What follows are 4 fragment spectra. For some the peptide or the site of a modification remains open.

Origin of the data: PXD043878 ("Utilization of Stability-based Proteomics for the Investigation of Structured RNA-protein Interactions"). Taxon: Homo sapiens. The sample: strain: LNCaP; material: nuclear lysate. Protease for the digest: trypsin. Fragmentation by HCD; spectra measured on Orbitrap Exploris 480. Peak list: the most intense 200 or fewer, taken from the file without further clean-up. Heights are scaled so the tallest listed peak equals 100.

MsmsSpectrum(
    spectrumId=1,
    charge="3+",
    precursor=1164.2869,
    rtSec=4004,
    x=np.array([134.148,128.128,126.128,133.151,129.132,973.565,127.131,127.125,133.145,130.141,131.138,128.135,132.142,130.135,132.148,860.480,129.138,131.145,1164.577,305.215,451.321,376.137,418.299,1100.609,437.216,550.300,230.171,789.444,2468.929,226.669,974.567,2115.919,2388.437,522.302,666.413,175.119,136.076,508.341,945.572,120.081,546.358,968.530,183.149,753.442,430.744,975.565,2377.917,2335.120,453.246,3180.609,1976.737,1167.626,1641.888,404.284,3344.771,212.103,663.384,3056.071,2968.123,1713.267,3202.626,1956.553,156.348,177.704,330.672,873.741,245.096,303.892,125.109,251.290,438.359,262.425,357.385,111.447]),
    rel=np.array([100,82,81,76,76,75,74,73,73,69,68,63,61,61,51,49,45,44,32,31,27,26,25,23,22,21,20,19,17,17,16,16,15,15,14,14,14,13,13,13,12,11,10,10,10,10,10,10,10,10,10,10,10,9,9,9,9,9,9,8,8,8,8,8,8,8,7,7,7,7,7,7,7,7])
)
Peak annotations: 134.148 tag reporter | 128.128 tag reporter | 126.128 tag reporter | 133.151 tag reporter | 129.132 tag reporter | 973.565 b6 | 127.131 tag reporter | 127.125 tag reporter | 133.145 tag reporter | 130.141 tag reporter | 131.138 tag reporter | 128.135 tag reporter | 132.142 tag reporter | 130.135 tag reporter | 132.148 tag reporter | 860.480 b5 | 129.138 tag reporter | 131.145 tag reporter | 305.215 cleaved tag | 451.321 y1 | 376.137 PM(+15.99)M internal | 418.299 b1 | 437.216 PPQN internal | 550.300 PPQNL internal | 789.444 b4 | 974.567 b6 isotope | 666.413 y4 | 508.341 y2 | 945.572 a6 | 546.358 b2 | 968.530 y7 | 753.442 y5 | 975.565 b6 2nd isotope | 453.246 PQNL internal | 1167.626 y9 | 663.384 PPQNLI internal
Hits:
1. (+304.21)-IQENALPM(+15.99)MLAEPPQNLIAQSQSGTGK(+304.21) [45%]
2. (+304.21)-IQENALPMM(+15.99)LAEPPQNLIAQSQSGTGK(+304.21) [40%]

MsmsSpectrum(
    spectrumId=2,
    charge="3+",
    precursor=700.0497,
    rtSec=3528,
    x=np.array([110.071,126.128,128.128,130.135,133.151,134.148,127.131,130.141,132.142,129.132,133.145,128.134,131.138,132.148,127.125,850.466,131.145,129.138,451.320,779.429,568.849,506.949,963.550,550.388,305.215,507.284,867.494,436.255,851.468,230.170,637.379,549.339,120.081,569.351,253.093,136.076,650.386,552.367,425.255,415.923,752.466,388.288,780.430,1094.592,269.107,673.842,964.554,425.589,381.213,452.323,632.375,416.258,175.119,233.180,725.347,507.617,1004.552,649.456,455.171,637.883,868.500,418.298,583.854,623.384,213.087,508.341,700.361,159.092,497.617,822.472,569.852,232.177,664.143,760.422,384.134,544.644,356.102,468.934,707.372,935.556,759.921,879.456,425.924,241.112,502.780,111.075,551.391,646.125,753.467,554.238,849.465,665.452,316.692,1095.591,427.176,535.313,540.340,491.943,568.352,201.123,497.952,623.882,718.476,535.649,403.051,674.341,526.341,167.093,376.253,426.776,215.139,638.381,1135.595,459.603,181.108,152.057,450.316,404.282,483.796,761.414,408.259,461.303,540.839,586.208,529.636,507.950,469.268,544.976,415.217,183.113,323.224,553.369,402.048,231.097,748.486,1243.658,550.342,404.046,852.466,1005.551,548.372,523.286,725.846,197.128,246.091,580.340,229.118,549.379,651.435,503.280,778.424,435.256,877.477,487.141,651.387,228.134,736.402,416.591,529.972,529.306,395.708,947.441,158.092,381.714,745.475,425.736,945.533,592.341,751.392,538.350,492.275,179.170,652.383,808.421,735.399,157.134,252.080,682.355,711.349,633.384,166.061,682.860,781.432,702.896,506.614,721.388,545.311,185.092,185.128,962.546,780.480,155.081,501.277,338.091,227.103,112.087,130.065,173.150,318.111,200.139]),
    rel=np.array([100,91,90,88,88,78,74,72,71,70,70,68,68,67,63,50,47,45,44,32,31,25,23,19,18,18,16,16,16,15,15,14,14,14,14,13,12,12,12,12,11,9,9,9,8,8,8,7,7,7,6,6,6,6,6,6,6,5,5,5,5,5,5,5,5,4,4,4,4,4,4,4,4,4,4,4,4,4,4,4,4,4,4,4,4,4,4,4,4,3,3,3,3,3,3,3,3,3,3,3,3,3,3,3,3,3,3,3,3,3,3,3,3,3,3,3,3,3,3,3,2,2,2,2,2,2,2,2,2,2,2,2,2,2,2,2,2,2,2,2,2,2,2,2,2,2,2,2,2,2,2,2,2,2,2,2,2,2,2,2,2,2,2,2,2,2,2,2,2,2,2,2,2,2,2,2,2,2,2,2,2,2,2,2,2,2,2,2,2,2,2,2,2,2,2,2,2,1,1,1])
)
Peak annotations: 110.071 immonium H | 126.128 tag reporter | 128.128 tag reporter | 130.135 tag reporter | 133.151 tag reporter | 134.148 tag reporter | 127.131 tag reporter | 130.141 tag reporter | 132.142 tag reporter | 129.132 tag reporter | 133.145 tag reporter | 128.134 tag reporter | 131.138 tag reporter | 132.148 tag reporter | 127.125 tag reporter | 850.466 b5 | 131.145 tag reporter | 129.138 tag reporter | 451.320 y1 | 779.429 b4 | 963.550 b6 | 550.388 y2 | 305.215 cleaved tag | 867.494 y5 | 436.255 b1 | 851.468 b5 isotope | 549.339 b2 | 253.093 HD internal | 650.386 b3 | 752.466 y4 | 780.430 b4 isotope | 1094.592 b7 | 269.107 MH internal | 673.842 b9^2+ | 964.554 b6 isotope | 452.323 y1 isotope | 632.375 b3-18 | 725.347 b10^2+ | 1004.552 y6 | 649.456 y3 | 455.171 HDCV internal | 868.500 y5 isotope | 213.087 TE-18 internal | 822.472 a5 | 384.134 MHD internal | 356.102 HDC internal | 935.556 a6 | 241.112 MH-28 internal | 502.780 y6^2+ | 111.075 immonium H isotope | 551.391 y2 isotope | 753.467 y4 isotope | 1095.591 b7 isotope | 674.341 b9^2+ isotope | 215.139 LT internal | 1135.595 y7 | 761.414 b4-18 | 408.259 a1 | 415.217 LTEA internal | 231.097 TE internal | 550.342 b2 isotope | 852.466 b5 2nd isotope | 1005.551 y6 isotope | 725.846 b10^2+ isotope | 197.128 LT-18 internal | 503.280 y6^2+ isotope | 487.141 MHDC internal | 651.387 b3 isotope | 425.736 y5-17^2+ | 945.533 b6-18 | 157.134 AI-28 internal | 633.384 b3-18 isotope | 781.432 b4 2nd isotope | 185.128 AI internal | 318.111 DCV internal
Hits:
1. (+304.21)-MLTEAIMHDCVVK(+304.21) [99%]

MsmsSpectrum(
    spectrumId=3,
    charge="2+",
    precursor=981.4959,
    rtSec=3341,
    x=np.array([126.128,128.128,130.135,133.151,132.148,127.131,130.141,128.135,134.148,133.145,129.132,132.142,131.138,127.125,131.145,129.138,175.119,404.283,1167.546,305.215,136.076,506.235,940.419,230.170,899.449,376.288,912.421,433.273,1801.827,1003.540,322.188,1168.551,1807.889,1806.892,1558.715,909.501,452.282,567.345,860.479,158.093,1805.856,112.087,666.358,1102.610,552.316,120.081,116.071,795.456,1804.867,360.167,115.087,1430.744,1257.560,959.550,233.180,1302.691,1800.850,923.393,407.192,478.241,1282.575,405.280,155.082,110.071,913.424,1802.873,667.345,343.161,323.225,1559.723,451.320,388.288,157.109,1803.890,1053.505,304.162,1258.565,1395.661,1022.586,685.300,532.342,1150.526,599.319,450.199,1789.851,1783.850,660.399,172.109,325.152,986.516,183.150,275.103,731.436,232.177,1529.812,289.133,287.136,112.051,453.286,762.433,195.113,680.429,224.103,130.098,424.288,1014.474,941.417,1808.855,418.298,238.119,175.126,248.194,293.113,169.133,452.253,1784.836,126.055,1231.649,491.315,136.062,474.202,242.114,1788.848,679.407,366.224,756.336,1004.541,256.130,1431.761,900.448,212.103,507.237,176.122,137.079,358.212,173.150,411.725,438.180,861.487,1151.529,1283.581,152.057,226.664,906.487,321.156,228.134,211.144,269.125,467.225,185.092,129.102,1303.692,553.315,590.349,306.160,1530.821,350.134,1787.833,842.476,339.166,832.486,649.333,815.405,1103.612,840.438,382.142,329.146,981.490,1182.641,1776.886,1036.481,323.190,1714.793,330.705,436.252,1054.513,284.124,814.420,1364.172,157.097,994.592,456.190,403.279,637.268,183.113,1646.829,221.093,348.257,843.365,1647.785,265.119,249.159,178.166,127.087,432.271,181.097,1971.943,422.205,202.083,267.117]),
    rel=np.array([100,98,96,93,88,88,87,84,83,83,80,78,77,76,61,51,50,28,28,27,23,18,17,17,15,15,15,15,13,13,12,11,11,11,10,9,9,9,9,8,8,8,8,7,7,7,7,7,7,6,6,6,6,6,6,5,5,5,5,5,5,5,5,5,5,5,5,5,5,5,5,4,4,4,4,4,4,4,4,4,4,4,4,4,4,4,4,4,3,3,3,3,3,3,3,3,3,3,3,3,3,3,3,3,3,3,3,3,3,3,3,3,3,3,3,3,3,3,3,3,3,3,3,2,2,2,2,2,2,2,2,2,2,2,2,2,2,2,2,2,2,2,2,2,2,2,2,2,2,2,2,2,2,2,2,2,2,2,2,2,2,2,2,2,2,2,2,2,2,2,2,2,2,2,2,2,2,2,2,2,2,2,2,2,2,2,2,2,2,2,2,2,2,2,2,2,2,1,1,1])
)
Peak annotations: 126.128 tag reporter | 128.128 tag reporter | 130.135 tag reporter | 133.151 tag reporter | 132.148 tag reporter | 127.131 tag reporter | 130.141 tag reporter | 128.135 tag reporter | 134.148 tag reporter | 133.145 tag reporter | 129.132 tag reporter | 132.142 tag reporter | 131.138 tag reporter | 127.125 tag reporter | 131.145 tag reporter | 129.138 tag reporter | 175.119 y1 | 404.283 b1 | 1167.546 y10 | 305.215 cleaved tag | 136.076 immonium Y | 940.419 y8 | 376.288 a1 | 1168.551 y10 isotope | 1558.715 y13 | 909.501 b5 | 567.345 b2 | 158.093 y1-17 | 112.087 immonium R-17 | 1102.610 b7-17 | 795.456 b4 | 923.393 y8-17 | 1282.575 y11 | 343.161 LDN internal | 1559.723 y13 isotope | 157.109 y1-18 | 1053.505 y9 | 304.162 y2 | 1395.661 y12 | 1022.586 b6 | 685.300 y5 | 1150.526 y10-17 | 450.199 y3-17 | 287.136 y2-17 | 680.429 b3 | 941.417 y8 isotope | 238.119 PSA-18 internal | 474.202 PSASM internal | 756.336 y6 | 256.130 PSA internal | 176.122 y1 isotope | 137.079 immonium Y isotope | 1151.529 y10-17 isotope | 1283.581 y11 isotope | 467.225 y3 | 1103.612 b7-17 isotope | 382.142 SMY internal | 1036.481 y9-17 | 1054.513 y9 isotope | 994.592 a6 | 637.268 PSASMY internal | 843.365 y7
Hits:
1. (+304.21)-VYLDNLPSASMYER [99%]

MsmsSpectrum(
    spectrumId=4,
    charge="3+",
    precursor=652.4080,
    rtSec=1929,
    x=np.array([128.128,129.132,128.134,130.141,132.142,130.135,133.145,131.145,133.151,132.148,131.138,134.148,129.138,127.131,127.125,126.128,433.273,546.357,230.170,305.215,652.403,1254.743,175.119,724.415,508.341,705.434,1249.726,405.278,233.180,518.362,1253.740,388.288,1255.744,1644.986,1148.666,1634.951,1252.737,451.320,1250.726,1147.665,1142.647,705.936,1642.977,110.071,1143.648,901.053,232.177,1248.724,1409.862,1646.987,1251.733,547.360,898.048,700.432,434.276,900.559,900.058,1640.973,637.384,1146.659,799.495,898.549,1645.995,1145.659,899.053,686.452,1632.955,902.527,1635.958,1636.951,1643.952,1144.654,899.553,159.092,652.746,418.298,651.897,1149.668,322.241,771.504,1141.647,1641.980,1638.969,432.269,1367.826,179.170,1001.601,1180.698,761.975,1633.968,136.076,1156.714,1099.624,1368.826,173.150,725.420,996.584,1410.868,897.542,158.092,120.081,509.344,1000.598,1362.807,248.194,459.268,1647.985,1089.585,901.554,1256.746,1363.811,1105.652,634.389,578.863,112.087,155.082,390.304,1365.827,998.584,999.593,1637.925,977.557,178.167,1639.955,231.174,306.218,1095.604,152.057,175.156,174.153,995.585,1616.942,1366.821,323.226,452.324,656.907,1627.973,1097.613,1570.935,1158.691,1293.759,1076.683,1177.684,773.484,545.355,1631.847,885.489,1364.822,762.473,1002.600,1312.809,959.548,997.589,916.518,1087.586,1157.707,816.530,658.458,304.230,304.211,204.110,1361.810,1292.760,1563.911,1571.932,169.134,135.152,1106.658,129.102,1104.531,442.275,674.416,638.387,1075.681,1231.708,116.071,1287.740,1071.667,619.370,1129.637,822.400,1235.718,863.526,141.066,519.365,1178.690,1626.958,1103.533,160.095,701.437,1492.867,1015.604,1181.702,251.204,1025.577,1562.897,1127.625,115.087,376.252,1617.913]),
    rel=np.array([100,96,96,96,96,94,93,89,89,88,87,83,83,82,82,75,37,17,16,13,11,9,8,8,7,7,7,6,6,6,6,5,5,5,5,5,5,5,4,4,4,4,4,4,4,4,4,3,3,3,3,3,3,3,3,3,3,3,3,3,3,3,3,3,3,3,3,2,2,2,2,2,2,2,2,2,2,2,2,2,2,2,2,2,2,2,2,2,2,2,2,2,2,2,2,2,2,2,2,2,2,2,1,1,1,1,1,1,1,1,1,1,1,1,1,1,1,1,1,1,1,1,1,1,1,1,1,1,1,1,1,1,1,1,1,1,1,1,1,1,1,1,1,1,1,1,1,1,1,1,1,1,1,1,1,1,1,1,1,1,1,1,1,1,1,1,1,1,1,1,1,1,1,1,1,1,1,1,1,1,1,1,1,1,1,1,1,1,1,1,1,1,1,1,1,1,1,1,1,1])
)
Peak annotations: 128.128 tag reporter | 129.132 tag reporter | 128.134 tag reporter | 130.141 tag reporter | 132.142 tag reporter | 130.135 tag reporter | 133.145 tag reporter | 131.145 tag reporter | 133.151 tag reporter | 132.148 tag reporter | 131.138 tag reporter | 134.148 tag reporter | 129.138 tag reporter | 127.131 tag reporter | 127.125 tag reporter | 126.128 tag reporter | 433.273 b1 | 546.357 b2 | 305.215 cleaved tag | 724.415 y4 | 508.341 y2 | 705.434 y8^2+ | 405.278 a1 | 518.362 a2 | 451.320 y1 | 705.936 y8^2+ isotope | 1409.862 y8 | 547.360 b2 isotope | 700.432 b4 | 434.276 b1 isotope | 637.384 y3 | 799.495 b5 | 686.452 PGVK(+304.21) internal | 902.527 PGVK(+304.21)SE internal | 771.504 a5 | 761.975 y9^2+ | 1156.714 y5 | 725.420 y4 isotope | 1410.868 y8 isotope | 509.344 y2 isotope | 578.863 y5^2+ | 306.218 cleaved tag isotope | 452.324 y1 isotope | 656.907 y7^2+ | 773.484 PGVK(+304.21)S internal | 762.473 y9^2+ isotope | 1312.809 y7 | 135.152 tag reporter | 638.387 y3 isotope | 619.370 y3-18 | 519.365 a2 isotope | 701.437 b4 isotope
Hits:
1. (+304.21)-QLPGVK(+304.21)SEGK(+304.21) [99%]